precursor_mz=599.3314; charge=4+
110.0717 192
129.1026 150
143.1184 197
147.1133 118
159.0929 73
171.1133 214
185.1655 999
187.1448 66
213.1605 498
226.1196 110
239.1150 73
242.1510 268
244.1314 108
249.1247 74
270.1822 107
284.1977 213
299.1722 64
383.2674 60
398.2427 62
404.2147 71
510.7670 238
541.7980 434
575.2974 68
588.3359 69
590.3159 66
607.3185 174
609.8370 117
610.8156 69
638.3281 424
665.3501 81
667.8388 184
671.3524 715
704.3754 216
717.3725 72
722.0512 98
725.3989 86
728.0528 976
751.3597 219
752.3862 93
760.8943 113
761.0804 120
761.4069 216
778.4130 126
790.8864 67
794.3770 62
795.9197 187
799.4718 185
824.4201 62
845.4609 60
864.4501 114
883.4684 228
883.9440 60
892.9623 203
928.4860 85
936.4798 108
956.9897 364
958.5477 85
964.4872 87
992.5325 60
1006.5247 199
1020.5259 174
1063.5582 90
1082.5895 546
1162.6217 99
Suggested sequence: IVAVVGAGHSAVDVVHSAHALGAEK
Chance of being right: 99%
Mods: none; Monoisotopic mass: 2393.2815 Da; Precursor error: +6.2 ppm; Bond coverage: 16 of 24; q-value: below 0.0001; Taxon: Nitratidesulfovibrio vulgaris; Residues whose order the peaks leave open: S10-D13, S17-A18, A20-L21, G22-E24
Ion assignments: imm(H) (110.0717), y1-H2O (129.1026), int(VA-CO) (143.1184), y1 (147.1133), int(VA) (171.1133), a2 (185.1655), b2 (213.1605), int(ALG) (242.1510), int(VAV) (270.1822), b3 (284.1977), b4 (383.2674), y4 (404.2147), y10++ (510.7670), y6 (588.3359), y12++ (609.8370), y20+++ (638.3281), y21+++ (671.3524), y22+++ (704.3754), y7 (725.3989), y23+++ (728.0528), y24+++ (761.0804), y16++ (795.9197), y17++ (864.4501), y9 (883.4684), y18++ (892.9623), y19++ (928.4860), y20++ (956.9897), y21++ (1006.5247), y10 (1020.5259)

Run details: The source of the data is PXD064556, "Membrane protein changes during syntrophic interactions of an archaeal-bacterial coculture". The study covers Nitratidesulfovibrio vulgaris str. Hildenborough and Methanococcus maripaludis S2. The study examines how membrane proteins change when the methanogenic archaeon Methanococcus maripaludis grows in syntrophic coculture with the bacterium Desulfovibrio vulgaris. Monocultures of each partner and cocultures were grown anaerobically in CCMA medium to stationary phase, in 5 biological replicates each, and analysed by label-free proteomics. The proteins had been digested by trypsin. Instrument = Orbitrap Exploris 480; fragmentation = HCD.